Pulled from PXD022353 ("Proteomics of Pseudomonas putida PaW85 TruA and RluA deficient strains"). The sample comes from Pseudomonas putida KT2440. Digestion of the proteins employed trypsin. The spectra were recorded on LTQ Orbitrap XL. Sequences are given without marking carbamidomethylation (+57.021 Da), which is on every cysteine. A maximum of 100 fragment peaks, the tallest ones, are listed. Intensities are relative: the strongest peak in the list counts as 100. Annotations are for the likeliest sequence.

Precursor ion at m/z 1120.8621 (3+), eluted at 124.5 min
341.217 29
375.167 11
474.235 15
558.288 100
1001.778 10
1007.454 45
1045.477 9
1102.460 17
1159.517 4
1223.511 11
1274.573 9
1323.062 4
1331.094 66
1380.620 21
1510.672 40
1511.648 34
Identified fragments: 341.217: b3, 375.167: NPY internal, 474.235: NPYV internal, 558.288: y5, 1007.454: y27^3+, 1102.460: y10, 1159.517: y21^2+, 1331.094: y24^2+, 1380.620: y25^2+, 1510.672: y27^2+
First choice: IINPYVNTQDTQACAIEQAKGDQEDPNEAK
Estimated probability: 0.60
Measured neutral mass: 3359.564 Da